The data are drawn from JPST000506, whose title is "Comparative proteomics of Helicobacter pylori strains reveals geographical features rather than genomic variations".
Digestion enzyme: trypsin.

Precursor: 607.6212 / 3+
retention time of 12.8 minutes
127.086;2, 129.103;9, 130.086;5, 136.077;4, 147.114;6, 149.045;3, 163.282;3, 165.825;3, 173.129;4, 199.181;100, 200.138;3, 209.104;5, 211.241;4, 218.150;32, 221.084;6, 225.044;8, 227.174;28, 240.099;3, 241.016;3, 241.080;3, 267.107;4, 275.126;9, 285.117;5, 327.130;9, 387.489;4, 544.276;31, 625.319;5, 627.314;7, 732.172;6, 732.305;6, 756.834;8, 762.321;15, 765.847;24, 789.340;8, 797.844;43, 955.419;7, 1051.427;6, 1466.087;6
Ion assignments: 147.114 y1; 218.150 y2; 544.276 y5; 955.419 y8; 762.321 y13++; 797.844 y14++; 227.174 b2; 129.103 y1-H2O; 130.086 y1-NH3; 200.138 y2-H2O; 627.314 y6-CH4SO; 765.847 y14-CH4SO++; 789.340 y14-NH3++; 199.181 a2; 327.130 int. PND; 136.077 immonium Y
Plausible peptides:
- IIATNDTHYTM(ox)PNDAK | probable
Intensity explained: 76%
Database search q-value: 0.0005
Order not fixed by the main ion series: T4-H8, Y9-M11, P12-D14